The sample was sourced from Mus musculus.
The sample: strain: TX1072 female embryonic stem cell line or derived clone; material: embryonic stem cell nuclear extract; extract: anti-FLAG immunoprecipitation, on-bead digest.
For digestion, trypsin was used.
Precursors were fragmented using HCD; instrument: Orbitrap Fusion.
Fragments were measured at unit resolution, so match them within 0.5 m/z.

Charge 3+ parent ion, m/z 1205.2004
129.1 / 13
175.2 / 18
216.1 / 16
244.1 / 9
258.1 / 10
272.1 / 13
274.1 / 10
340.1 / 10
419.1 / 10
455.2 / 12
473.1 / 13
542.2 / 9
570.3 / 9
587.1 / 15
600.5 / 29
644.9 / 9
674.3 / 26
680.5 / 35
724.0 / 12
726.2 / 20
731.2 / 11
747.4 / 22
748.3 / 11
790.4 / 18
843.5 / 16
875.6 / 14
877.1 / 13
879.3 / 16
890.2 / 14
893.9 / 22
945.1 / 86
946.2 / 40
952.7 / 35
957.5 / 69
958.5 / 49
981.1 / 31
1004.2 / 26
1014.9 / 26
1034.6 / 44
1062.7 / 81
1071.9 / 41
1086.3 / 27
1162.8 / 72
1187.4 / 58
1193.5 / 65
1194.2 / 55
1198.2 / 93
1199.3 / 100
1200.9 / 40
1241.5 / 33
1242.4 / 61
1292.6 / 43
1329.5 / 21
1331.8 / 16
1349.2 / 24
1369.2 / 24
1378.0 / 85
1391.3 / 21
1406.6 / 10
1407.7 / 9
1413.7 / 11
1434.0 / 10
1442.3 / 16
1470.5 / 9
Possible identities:
* AADSQNSGEGNTSAAESSFSQEVAREQQPTSASER, probability 90%
Modified residues: none; Calculated mass: 3612.5796 Da; Precursor mass error: -0.1 ppm; Share of listed intensity explained: 40%; Species: Mus musculus
Peak assignments: y1 (175.2), b3 (258.1), b5-H2O (455.2), b5 (473.1), b6-NH3 (570.3), b6 (587.1), y11^2+ or y17-H2O^3+ (644.9), b7 (674.3), y12^2+ (680.5), b8 (731.2), y7 (747.4), y7 isotope (748.3), y8 (875.6), y28^3+ (981.1), y19^2+ (1062.7), y21^2+ (1162.8), y22^2+ (1198.2), precursor-H2O^3+ (1199.3), b25^2+ or y23^2+ (1241.5), y25^2+ (1349.2), y26^2+ (1378.0), b28^2+ (1434.0), y27^2+ (1442.3), y28^2+ (1470.5)